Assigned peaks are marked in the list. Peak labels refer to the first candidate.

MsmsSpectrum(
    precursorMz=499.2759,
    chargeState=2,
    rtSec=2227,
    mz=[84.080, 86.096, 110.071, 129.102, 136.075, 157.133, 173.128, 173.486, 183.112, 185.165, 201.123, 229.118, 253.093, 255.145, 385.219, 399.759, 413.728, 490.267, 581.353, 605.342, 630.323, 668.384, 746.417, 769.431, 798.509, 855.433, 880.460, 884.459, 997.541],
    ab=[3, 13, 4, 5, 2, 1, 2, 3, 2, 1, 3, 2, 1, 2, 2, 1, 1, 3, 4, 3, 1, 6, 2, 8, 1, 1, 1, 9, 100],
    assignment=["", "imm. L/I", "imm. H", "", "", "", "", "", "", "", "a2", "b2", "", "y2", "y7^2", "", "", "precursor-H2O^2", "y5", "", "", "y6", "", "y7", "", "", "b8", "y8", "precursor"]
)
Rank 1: LDTSGLRHV
ID confidence: 99%
Chemical formula: C42H72N14O14 | Calculated mass: 996.5352 Da | Precursor error: +2.0 ppm | Share of listed intensity explained: 84% | Species: Homo sapiens | Neutral mass: 996.537 Da | Residues the ladder does not order: G5-R7

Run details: Sampled organism(s): Homo sapiens. Sample conditions: run type: fraction series; strain: SK-N-MC expressing HLA-A*02:01; material: cells; health: Ewing sarcoma; treatment: untreated; extract: HLA class I peptides (bb7.2 immunoprecipitation); fraction: 5. The peptides under study were measured in the absence of a protease digestion step. The peptides were measured on Orbitrap Fusion.